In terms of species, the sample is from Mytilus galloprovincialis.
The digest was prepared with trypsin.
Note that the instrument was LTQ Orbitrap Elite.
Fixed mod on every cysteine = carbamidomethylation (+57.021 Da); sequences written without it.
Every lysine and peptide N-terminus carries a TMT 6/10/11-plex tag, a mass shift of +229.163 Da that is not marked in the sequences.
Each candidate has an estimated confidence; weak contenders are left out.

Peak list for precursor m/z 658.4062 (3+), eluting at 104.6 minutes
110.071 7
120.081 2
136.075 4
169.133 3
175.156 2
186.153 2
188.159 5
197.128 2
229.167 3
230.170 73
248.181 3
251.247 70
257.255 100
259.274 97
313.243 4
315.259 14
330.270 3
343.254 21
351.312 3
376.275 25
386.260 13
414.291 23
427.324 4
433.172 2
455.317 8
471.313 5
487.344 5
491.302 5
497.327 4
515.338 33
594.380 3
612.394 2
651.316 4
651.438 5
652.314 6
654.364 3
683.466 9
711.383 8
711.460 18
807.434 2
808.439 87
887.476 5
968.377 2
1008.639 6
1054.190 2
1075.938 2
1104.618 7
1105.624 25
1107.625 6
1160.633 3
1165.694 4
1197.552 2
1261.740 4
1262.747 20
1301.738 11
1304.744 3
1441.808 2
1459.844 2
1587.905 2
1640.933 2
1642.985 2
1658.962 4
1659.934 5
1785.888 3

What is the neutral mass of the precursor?
Multiplying (m/z − 1.00728) by 3 gives a neutral mass of 1972.197 Da.

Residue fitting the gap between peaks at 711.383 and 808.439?
The gap amounts to 97.056; the matching residue is proline (P) at residue mass 97.053.

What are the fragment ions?
376.275 is y1, 491.302 is y2, 654.364 is y3, 711.383 is y4, 808.439 is y5, 1165.694 is y6, 1262.747 is y7, 343.254 is b1, 414.291 is b2, 515.338 is b3, 612.394 is b4, 711.460 is b5, 497.327 is b3-H2O, 594.380 is b4-H2O, 315.259 is a1, 487.344 is a3, 683.466 is a5, 433.172 is PGYD internal, 651.438 is PVPK internal, 887.476 is PKPGYD internal, 136.075 is imm Y, 230.170 is intact tag

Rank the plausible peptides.
LATPVPKPGYDK
ID confidence: high